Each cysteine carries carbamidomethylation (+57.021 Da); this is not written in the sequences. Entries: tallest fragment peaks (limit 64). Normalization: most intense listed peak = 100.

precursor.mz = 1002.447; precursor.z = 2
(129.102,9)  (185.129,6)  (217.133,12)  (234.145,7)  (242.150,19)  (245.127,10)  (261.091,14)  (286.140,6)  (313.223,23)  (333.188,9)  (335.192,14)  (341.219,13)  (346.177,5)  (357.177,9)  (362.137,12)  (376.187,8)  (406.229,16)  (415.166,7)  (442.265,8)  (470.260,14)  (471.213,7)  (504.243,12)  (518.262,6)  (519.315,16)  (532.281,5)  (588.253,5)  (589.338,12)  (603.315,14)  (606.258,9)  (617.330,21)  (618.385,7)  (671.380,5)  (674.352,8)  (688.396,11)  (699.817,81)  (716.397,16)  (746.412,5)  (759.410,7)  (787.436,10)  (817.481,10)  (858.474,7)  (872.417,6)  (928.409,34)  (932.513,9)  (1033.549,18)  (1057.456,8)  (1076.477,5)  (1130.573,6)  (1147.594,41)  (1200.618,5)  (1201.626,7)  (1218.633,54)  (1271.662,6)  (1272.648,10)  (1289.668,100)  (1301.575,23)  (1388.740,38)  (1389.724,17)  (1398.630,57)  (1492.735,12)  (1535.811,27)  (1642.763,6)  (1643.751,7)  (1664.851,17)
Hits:
1. METPFPPFEPNGPDDSAR - 0.90
Matched intensity: 27%
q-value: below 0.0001
Neutral mass: 2002.879 Da
Fragment annotation:
ion	m/z
b2+	261.091
y3+	333.188
TPF internal	346.177
b3+	362.137
b5-H2O+	588.253
b5+	606.258
y13++	699.817
y9+	928.409
y10+	1057.456
b9+	1076.477
y12+	1301.575
y13+	1398.630
y15+	1642.763
Probably mixed in: LAGVEFVAANTDAQVLATSK, 2+, precursor 1003.03. Ions: b2+ 185.129, y2+ 234.145, b3+ 242.150, y3+ 335.192, b4+ 341.219, y4+ 406.229, b5+ 470.260, y5+ 519.315, b6+ 617.330, y6+ 618.385, b7+ 716.397, b8+ 787.436, y8+ 817.481, b9+ 858.474, y10+ 1033.549, y11+ 1147.594, y12+ 1218.633, y13+ 1289.668, y14+ 1388.740, y15+ 1535.811, y16+ 1664.851

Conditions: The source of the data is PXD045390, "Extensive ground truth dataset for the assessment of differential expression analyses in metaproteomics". The proteins had been digested by trypsin. Fragmentation by HCD; spectra measured on Orbitrap Exploris 480.